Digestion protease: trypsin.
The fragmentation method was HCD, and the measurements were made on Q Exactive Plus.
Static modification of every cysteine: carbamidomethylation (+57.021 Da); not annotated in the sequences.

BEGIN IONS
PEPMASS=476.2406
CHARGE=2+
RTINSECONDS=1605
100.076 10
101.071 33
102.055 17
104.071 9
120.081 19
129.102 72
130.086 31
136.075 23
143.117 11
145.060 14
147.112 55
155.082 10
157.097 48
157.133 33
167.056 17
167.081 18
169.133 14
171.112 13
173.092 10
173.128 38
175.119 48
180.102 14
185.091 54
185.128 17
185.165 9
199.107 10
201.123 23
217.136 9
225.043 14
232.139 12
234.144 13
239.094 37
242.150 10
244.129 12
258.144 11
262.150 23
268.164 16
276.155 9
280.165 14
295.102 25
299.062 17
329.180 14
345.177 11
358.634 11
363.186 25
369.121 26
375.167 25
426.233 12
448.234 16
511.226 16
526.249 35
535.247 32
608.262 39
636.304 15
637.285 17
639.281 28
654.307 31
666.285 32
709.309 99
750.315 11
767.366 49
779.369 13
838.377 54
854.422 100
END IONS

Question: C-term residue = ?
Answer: K, that is, lysine.

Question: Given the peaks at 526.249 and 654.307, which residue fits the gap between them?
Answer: The gap comes to 128.058. The residue that fits is glutamine (Q), residue mass 128.059.

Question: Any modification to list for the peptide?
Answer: Negative.

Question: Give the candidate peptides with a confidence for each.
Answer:
1. PSIQYSEK: very strong, 99%

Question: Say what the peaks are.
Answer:
y1	147.112
y2	276.155
y3	363.186
y4	526.249
y5	654.307
y7	854.422
b2	185.091
b4	426.233
y1-H2O	129.102
y1-NH3	130.086
y2-H2O	258.144
y3-H2O	345.177
y5-NH3	637.285
b2-H2O	167.081
b3-H2O	280.165
a2	157.097
int. SIQ	329.180
Imm-Q	101.071
Imm-E	102.055
Imm-Y	136.075

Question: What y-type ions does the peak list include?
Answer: y1, y2, y3, y4, y5 and y7.

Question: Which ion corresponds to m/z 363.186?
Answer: Ion y3 is the peak at m/z 363.186: the last 3 residues (SEK), charge 1+.

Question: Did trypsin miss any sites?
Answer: None present.